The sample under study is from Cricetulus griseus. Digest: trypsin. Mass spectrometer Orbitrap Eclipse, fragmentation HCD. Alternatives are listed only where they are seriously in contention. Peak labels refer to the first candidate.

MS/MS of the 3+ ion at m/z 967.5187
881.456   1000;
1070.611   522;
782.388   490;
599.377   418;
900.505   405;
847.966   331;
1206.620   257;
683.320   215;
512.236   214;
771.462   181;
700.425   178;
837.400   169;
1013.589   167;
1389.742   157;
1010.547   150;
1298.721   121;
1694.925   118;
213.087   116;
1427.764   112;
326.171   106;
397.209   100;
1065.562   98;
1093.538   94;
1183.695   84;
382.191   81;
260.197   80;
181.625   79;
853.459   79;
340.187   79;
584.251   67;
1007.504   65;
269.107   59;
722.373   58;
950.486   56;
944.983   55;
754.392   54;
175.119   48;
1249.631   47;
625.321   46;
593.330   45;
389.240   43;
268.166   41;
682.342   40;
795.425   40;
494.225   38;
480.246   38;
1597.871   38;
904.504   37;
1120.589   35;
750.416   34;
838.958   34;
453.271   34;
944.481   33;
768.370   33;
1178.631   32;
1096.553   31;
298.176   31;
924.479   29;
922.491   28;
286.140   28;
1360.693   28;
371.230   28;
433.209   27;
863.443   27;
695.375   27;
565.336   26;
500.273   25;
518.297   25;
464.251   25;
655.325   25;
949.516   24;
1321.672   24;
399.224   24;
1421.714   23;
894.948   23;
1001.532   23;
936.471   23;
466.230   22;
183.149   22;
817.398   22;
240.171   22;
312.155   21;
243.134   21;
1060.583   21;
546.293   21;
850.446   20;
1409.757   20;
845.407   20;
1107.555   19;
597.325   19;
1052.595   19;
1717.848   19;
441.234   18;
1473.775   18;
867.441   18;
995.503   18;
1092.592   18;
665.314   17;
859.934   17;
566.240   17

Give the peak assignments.
260.20 y2 +LK, 389.24 y3 +E, 599.38 y5 +PL, 700.43 y6 +T, 771.46 y7 +A, 900.51 y8 +E, 1013.59 y9 +I, 1070.61 y10 +G, 1183.70 y11 +L, 1298.72 y12 +D, 1427.76 y13 +E, 1597.87 y15 +GL, 1694.93 y16 +P, 847.97 y16^2, 904.50 y17^2 +L, 1010.55 y19^2 +PD, 269.11 b2 +MH, 382.19 b3 +I, 584.25 b5 +SD, 683.32 b6 +V, 782.39 b7 +V, 881.46 b8 +V, 441.23 b8^2, 1093.54 b10 +PD, 1206.62 b11 +L, 1360.69 b13 +PG, 1473.78 b14 +L, 1717.85 b16 +ED, 944.48 b18^2 +LG, 371.23 y3-H2O, 1052.60 y10-H2O, 1409.76 y13-H2O, 838.96 y16-H2O^2, 566.24 b5-H2O, 665.31 b6-H2O, 863.44 b8-H2O, 655.33 a6, 754.39 a7, 853.46 a8, 1178.63 a11, 213.09 internal PD, 243.13 internal LE, 268.17 internal LPG, 286.14 internal DLG, 312.16 internal VPD, 326.17 internal PDL, 340.19 internal PLE, 397.21 internal PGLE, 399.22 internal DLGI, 453.27 internal PLEL, 480.25 internal PDLPG, 512.24 internal PGLED, 593.33 internal PDLPGL, 625.32 internal PGLEDL, 944.98 b18^2 iso1

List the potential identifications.
MHISDVVVPDLPGLEDLGIEATPLELK
Confidence: 99%
Could also be: none

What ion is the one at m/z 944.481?
It is b18^2 at m/z 944.481: the first 18 residues (MHISDVVVPDLPGLEDLG), charge 2+.

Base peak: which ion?
The peak at m/z 881.456 belongs to b8, i.e. the first 8 residues (MHISDVVV), charge 1+.